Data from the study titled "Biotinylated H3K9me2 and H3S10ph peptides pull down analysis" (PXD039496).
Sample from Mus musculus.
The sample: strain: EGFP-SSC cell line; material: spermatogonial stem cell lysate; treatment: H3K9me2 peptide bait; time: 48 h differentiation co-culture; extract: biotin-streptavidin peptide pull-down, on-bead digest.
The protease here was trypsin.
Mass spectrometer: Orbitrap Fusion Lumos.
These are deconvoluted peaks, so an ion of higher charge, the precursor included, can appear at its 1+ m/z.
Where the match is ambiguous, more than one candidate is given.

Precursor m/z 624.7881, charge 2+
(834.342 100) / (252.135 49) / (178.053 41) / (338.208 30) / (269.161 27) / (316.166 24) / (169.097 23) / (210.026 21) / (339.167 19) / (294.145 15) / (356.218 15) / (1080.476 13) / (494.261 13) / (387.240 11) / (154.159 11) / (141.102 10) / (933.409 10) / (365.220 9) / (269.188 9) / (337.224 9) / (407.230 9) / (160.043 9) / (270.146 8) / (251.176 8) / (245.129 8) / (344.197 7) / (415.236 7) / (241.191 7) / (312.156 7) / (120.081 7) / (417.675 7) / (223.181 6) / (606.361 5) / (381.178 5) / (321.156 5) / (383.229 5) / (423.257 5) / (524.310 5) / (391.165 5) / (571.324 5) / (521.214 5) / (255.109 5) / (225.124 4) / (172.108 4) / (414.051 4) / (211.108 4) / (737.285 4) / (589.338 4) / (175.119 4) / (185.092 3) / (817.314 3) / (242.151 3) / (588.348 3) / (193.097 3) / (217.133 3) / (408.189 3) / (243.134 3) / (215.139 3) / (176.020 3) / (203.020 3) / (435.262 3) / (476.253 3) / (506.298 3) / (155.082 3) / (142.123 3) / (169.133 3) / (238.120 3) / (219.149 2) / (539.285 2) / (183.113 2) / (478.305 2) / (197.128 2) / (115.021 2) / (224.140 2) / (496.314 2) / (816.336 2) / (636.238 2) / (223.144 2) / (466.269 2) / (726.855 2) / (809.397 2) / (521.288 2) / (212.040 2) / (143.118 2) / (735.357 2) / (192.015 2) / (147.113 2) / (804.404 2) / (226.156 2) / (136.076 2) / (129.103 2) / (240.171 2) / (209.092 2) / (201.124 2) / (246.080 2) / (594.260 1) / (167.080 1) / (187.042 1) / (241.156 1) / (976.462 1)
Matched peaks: y1 175.119, y4 521.214, y5 636.238, y6 737.285, y7 834.342, y7 2+ 417.675, y8 933.409, y9 1080.476, b2 169.097, b3 316.166, b4 415.236, y7-H2O 816.336, y7-NH3 817.314, a2 141.102, a4 387.240, internal-PFV 344.197, imm F 120.081
Peptide: APFVPTDEC(+57.02)GR
Confidence in the match: 99%
PTMs: carbamidomethylation on C9
Chemical formula: C53H81N15O18S
Error: +0.9 ppm
Intensity explained: 32%
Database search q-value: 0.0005
Order not fixed by the main ion series: A1-P2, E8-G10